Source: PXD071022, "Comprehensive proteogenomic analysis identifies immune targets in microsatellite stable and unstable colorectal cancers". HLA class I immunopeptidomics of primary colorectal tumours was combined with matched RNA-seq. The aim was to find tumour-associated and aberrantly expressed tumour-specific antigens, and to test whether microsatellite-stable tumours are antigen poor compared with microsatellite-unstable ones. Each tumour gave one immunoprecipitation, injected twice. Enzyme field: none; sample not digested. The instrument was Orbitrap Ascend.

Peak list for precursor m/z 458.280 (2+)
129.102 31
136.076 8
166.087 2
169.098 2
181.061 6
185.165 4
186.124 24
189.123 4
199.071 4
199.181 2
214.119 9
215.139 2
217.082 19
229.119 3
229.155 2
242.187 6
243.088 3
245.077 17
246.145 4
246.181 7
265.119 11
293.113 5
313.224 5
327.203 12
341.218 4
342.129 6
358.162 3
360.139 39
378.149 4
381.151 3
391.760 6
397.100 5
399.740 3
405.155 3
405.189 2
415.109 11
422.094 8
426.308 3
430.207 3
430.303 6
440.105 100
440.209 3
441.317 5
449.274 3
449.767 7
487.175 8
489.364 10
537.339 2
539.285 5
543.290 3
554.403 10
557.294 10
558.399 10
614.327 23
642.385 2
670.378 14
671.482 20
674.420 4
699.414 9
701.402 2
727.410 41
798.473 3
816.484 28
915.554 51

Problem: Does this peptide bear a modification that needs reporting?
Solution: No modification to report.

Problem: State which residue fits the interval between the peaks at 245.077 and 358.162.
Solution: The gap is 113.085, which matches leucine or isoleucine (L/I), residue mass 113.084.

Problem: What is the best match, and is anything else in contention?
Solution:
1) DELKALKV, high

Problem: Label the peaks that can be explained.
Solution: precursor 915.554, y(6) 671.482, a(2) 217.082, b(2) 245.077, b(6) 670.378, b(5) 557.294, y(5) 558.399, y(2) 246.181, precursor-17^2+ 449.767, y(4) 430.303, y(7)-18^2+ 391.760, b(5)-18 539.285, b(7) 798.473, b(3) 358.162, precursor-18^2+ 449.274, b(7)^2+ 399.740, y(2)-17 229.155, a(6) 642.385

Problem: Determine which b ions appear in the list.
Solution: b2, b3, b5, b6 and b7.

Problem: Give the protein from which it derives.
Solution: p53 and DNA damage-regulated protein 1 (PDRG1, Q9NUG6), residues 122 to 129.